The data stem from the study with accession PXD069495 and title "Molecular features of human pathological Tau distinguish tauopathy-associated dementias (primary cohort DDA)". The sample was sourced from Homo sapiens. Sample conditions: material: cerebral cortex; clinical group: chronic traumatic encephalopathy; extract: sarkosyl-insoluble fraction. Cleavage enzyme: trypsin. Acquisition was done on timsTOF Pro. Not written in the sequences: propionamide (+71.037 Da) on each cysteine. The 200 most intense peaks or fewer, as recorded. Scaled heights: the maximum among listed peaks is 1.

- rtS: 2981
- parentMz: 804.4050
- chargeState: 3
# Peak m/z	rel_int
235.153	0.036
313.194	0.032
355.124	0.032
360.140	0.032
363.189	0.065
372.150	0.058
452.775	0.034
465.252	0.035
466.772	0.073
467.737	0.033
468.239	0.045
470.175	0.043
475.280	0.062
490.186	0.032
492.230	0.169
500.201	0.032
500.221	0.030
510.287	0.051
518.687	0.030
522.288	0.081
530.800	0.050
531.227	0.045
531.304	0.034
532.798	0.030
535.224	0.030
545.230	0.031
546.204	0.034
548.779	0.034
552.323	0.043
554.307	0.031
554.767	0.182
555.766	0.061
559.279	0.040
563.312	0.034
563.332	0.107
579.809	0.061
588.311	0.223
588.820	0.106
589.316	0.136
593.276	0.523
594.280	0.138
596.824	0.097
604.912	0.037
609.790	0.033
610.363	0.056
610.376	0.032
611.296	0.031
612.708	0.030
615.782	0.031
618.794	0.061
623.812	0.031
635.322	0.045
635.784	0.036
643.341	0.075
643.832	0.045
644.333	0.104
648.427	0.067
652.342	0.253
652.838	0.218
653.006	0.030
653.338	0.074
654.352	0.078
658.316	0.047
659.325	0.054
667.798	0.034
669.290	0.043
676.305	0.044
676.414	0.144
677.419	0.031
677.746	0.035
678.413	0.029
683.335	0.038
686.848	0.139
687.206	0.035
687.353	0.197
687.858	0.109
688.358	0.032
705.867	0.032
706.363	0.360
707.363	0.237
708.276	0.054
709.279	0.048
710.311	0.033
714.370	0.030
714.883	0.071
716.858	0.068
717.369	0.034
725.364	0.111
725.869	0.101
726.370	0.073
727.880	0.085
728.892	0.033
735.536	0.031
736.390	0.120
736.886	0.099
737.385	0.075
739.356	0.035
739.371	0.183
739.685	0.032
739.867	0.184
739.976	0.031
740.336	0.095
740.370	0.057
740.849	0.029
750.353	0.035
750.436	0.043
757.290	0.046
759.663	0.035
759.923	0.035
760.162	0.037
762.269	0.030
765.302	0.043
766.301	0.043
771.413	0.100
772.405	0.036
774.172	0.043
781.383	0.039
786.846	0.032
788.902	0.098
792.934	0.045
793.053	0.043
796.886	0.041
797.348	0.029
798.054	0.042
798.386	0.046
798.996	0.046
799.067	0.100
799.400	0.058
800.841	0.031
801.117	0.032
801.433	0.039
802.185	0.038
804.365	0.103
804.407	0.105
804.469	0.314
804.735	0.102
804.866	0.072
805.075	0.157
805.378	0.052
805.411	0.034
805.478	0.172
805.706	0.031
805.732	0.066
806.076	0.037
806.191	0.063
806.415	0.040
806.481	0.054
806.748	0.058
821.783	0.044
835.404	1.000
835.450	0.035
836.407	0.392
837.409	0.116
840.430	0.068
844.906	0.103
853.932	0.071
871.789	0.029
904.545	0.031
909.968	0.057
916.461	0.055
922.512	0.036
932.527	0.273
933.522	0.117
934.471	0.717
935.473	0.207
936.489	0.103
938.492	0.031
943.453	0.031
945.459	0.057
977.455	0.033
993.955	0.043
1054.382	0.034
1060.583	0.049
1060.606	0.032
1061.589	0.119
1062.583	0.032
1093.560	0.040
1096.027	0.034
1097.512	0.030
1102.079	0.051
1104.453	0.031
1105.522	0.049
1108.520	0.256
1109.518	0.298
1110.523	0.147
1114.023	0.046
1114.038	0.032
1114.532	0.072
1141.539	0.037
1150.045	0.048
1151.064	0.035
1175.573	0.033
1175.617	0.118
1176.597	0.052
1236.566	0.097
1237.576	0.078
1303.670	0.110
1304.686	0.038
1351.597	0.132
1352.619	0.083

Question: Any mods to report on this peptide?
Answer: No, nothing to report.

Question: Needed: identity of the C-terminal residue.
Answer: Lysine, i.e. K.

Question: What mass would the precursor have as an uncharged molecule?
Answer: Taking the proton mass 1.00728 off the m/z and then multiplying by 3 gives 2410.193 Da.

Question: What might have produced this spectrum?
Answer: LAQIHIQQQDQCVEITEESK [0.99]

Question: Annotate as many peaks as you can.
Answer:
360.140	TEE internal
363.189	y3
372.150	QQD internal
466.772	b8 2+
467.737	y8 2+
492.230	y4
522.288	b9-NH3 2+
530.800	b9 2+
531.227	QCVE internal
531.304	b9 2+ iso1
554.767	y9 2+
563.332	b5
579.809	b10-NH3 2+
588.311	b10 2+
593.276	y5
594.280	y5 iso1
609.790	y10-H2O 2+
618.794	y10 2+
643.341	b11-H2O 2+
643.832	b11-NH3 2+
652.342	b11 2+
652.838	b11 2+ iso1
653.338	b11 2+ iso2
667.798	y11-NH3 2+
676.305	y11 2+
676.414	b6
677.419	b6 iso1
706.363	y6
707.363	y6 iso1
739.371	b12 2+
739.867	b12 2+ iso1
740.336	y12 2+
740.370	b12 2+ iso2
788.902	b13 2+
835.404	y7
836.407	y7 iso1
837.409	y7 iso2
844.906	b14-NH3 2+
909.968	b15 2+
916.461	y8-H2O
932.527	b8
934.471	y8
935.473	y8 iso1
1060.583	b9
1105.522	y18-NH3 2+
1108.520	y9
1109.518	y9 iso1
1110.523	y9 iso2
1114.023	y18 2+
1114.532	y18 2+ iso1
1175.617	b10
1236.566	y10
1237.576	y10 iso1
1303.670	b11
1351.597	y11